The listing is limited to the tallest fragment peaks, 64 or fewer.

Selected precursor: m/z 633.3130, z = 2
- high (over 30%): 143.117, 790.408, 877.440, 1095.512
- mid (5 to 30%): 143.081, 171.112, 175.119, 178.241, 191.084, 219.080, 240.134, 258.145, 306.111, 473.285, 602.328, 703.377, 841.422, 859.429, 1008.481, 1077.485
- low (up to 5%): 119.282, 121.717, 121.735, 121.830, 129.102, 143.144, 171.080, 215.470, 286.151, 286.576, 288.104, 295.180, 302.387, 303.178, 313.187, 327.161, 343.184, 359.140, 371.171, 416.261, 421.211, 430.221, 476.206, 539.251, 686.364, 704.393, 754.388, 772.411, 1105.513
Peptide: AVSMSSTEGLQR (0.99)
Modified residues: none | Elemental formula: C50H88N16O20S | Precursor error: +2.6 ppm | Intensity explained: 87% | Observed mass: 1264.611 Da | Stretches of unproven order: A1-V2
Peak labels:
877.440: y8
1095.512: y10
143.117: a2
790.408: y7
171.112: b2
1008.481: y9
258.145: b3
703.377: y6
473.285: y4
191.084: internal-SM-CO
602.328: y5
240.134: b3-H2O
219.080: internal-SM
175.119: y1
859.429: y8-H2O
306.111: internal-SMS
303.178: y2
288.104: internal-SMS-H2O
416.261: y3
343.184: y6-H2O++
539.251: y10-H2O++
286.151: y2-NH3
371.171: b4-H2O
430.221: y8-H2O++

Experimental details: The sample is from Pyropia haitanensis. Sample details: material: thalli; treatment: desiccation to 5% relative water content. Digestion of the proteins employed trypsin. MS2 spectra: HCD, acquired on Orbitrap Fusion Lumos.